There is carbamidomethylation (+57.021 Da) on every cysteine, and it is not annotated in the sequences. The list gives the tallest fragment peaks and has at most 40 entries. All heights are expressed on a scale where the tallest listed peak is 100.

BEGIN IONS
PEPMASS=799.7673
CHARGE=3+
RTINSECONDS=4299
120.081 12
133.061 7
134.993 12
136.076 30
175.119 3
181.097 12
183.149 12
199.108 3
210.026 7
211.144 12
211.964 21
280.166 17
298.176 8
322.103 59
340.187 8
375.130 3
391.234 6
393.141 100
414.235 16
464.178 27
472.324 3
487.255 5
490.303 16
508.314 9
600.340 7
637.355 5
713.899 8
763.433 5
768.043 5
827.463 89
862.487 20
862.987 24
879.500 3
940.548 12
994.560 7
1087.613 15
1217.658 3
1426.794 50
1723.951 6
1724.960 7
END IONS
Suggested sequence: (+43.01)-DYAAPIPTVPLEFLPEEIALR, 99%
Molecular formula: C112H173N25O33
Monoisotopic mass: 2396.2628 Da
Cleavages seen: 11 of 20
Species: Homo sapiens
What each peak is: 175.119 y1 +R | 472.324 y4 +IAL | 827.463 y7 +PEE | 414.235 y7²⁺ | 940.548 y8 +L | 1087.613 y9 +F | 1426.794 y12 +PLE | 713.899 y12²⁺ | 763.433 y13²⁺ +V | 1723.951 y15 +PT | 862.487 y15²⁺ | 322.103 b2 +(+43.01)-DY | 393.141 b3 +A | 464.178 b4 +A | 994.560 y18-NH3²⁺ | 375.130 b3-H2O | 181.097 internal PT-H2O | 183.149 internal PI-CO | 199.108 internal PT | 211.144 internal PI | 280.166 internal PTV-H2O | 298.176 internal PTV | 340.187 internal PLE | 487.255 internal PLEF | 508.314 internal PIPTV | 600.340 internal PLEFL | 637.355 internal PTVPLE | 120.081 immonium F | 136.076 immonium Y | 862.987 y15²⁺ isotope | 1724.960 y15 isotope

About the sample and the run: Organism of origin: Homo sapiens. Conditions of this sample: strain: U2OS; material: cells; method: Q Exactive HF; fraction: F5. Protease used: trypsin. These are HCD spectra.